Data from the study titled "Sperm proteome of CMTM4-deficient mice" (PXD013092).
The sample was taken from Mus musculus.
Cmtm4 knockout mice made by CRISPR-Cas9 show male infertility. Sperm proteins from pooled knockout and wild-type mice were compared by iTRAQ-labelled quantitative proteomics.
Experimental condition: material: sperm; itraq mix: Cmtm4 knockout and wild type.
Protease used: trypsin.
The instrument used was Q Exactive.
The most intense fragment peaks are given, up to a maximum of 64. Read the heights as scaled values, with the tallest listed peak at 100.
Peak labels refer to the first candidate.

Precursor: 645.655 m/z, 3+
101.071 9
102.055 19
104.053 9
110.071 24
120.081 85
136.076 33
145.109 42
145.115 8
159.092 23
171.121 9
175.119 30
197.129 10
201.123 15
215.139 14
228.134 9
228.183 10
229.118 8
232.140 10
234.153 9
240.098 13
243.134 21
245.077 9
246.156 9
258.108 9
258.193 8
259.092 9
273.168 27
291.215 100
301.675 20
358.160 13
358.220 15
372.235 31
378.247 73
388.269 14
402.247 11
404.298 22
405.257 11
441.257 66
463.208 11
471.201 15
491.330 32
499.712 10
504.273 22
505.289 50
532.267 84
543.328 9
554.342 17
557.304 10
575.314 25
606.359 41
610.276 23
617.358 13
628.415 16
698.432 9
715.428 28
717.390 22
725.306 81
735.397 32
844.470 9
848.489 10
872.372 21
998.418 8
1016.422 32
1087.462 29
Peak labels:
- 291.215: y1+ +K(+144.10)
- 378.247: y2+ +S
- 491.330: y3+ +I
- 606.359: y4+ +D
- 735.397: y5+ +E
- 848.489: y6+ +L
- 246.156: b1+ +(+144.10)-T
- 463.208: b3+ +C(+57.02)G
- 610.276: b4+ +F
- 725.306: b5+ +D
- 872.372: b6+ +F
- 1016.422: b8+ +SG
- 1087.462: b9+ +A
- 717.390: y5-H2O+
- 998.418: b8-H2O+
- 201.123: internal IS
- 215.139: internal LE-CO
- 229.118: internal DI
- 243.134: internal LE
- 245.077: internal ED
- 358.160: internal LED
- 102.055: E immonium
- 120.081: F immonium
- 145.109: tag ion
Potential peptides:
  (+144.10)-TC(+57.02)GFDFSGALEDISK(+144.10) (almost certain, 99%)
Elemental formula: C79[13C]6H131N19[15N]2O28S
Monoisotopic mass: 1933.9335 Da
Matched intensity: 49%
Bond coverage: 12 of 14
Source protein: Aspartate aminotransferase, mitochondrial (Got2, P05202)
Taxon: Mus musculus
Measured neutral mass: 1933.943 Da
Residues whose order the peaks leave open: C2-G3, S7-G8